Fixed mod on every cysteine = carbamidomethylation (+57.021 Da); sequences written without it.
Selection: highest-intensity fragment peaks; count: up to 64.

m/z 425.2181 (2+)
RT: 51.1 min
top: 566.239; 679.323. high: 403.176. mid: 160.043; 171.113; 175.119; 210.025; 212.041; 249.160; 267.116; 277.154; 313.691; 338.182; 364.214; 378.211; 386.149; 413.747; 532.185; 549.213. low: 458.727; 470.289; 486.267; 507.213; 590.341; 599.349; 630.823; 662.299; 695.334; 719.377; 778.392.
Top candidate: AVIYMN(-nh3)R
Estimated confidence: favoured
Fragment ions: 566.239 (y4) | 679.323 (y5) | 403.176 (y3) | 171.113 (b2) | 386.149 (y3-NH3) | 249.160 (internal-IY-CO) | 549.213 (y4-NH3) | 175.119 (y1) | 277.154 (internal-IY) | 662.299 (y5-NH3) | 778.392 (y6)

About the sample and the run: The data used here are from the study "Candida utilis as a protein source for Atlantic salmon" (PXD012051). Origin (species): Salmo salar. Experimental condition: material: blood plasma. The proteins were cleaved with trypsin. Tandem mass spectra were obtained on Q Exactive.